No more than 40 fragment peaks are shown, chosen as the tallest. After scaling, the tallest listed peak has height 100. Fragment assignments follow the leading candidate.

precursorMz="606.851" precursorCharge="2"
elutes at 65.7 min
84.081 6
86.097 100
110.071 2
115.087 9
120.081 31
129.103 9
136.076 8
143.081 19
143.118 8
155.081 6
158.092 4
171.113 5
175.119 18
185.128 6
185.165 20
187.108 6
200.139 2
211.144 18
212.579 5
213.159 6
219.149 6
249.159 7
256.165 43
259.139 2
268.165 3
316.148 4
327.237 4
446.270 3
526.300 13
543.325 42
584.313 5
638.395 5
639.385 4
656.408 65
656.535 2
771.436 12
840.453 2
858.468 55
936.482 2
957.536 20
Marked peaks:
m/z 86.097: immonium L/I
m/z 115.087: a2
m/z 143.081: b2
m/z 143.118: internal GL-CO
m/z 155.081: internal PG
m/z 158.092: y1-NH3
m/z 171.113: internal GL
m/z 175.119: y1
m/z 185.128: internal AL
m/z 185.165: internal LV-CO
m/z 187.108: internal VS
m/z 211.144: internal LP
m/z 213.159: internal LV
m/z 256.165: b3
m/z 259.139: y2-NH3
m/z 268.165: internal LPG
m/z 316.148: internal SDL
m/z 446.270: y4
m/z 526.300: y5-NH3
m/z 543.325: y5
m/z 638.395: y6-H2O
m/z 639.385: y6-NH3
m/z 656.408: y6
m/z 771.436: y7
m/z 840.453: y8-H2O
m/z 858.468: y8
m/z 957.536: y9
Best match: AALVSDLPGLTR (confidence 99%)
Modifications: none
Molecular formula: C53H93N15O17
Intensity explained: 85%
Bond coverage: 8 of 11
Measured neutral mass: 1211.687 Da

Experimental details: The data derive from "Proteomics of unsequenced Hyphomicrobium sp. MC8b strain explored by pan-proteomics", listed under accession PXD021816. In terms of species, the sample is from Hyphomicrobium sp. MC8b. Experimental condition: strain: MC8b; material: cells; medium: mineral minimal medium; time: exponential phase; genome: PRJEB40967. Proteins were subjected to digestion with trypsin. The mass spectrometer used for acquisition was Q Exactive HF.